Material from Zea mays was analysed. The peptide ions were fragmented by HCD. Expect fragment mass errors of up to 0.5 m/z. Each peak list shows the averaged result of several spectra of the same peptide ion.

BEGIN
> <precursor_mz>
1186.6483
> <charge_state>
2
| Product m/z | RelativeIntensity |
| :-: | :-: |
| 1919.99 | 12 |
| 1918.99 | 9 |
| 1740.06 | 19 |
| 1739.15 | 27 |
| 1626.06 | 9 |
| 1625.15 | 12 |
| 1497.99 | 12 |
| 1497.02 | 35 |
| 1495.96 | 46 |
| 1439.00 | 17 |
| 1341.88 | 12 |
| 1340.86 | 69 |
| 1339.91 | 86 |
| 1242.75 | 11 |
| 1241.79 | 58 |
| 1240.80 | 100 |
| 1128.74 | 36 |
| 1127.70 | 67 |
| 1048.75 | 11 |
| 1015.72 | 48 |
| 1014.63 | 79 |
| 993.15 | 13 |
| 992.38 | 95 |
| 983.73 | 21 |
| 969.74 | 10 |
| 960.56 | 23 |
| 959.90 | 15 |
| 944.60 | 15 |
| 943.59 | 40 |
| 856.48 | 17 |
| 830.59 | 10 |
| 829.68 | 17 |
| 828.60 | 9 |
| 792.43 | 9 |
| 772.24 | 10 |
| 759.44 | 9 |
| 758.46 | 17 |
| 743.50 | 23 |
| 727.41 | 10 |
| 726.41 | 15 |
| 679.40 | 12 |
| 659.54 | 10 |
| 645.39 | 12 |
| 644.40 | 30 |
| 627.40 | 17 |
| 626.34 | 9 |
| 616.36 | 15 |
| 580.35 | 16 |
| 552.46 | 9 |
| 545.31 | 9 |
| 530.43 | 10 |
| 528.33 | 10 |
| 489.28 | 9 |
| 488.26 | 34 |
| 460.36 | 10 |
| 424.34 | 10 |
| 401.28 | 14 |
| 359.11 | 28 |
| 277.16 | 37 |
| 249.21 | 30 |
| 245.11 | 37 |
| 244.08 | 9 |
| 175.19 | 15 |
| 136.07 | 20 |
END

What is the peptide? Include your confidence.
YLIPM[+15.9949]NEGVVLLANAVEELLR
Posterior probability: 0.99
Lower-ranked matches: -

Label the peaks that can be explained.
y1 = 175.19 | a2 = 249.21 | b2 = 277.16 | y3 = 401.28 | y4 = 530.43 | b5-H2O = 616.36 | y5 = 659.54 | y6 = 758.46 | y6 isotope = 759.44 | y7 = 829.68 | y7 isotope = 830.59 | y8 = 943.59 | y8 isotope = 944.60 | y18(2+) = 992.38 | y9 = 1014.63 | y9 isotope = 1015.72 | y19(2+) = 1048.75 | y10 = 1127.70 | y10 isotope = 1128.74 | y11 = 1240.80 | y11 isotope = 1241.79 | y12 = 1339.91 | y12 isotope = 1340.86 | y13 = 1439.00 | y14 = 1495.96 | y14 isotope = 1497.02 | y15 = 1625.15 | y15 isotope = 1626.06 | y16 = 1739.15 | y16 isotope = 1740.06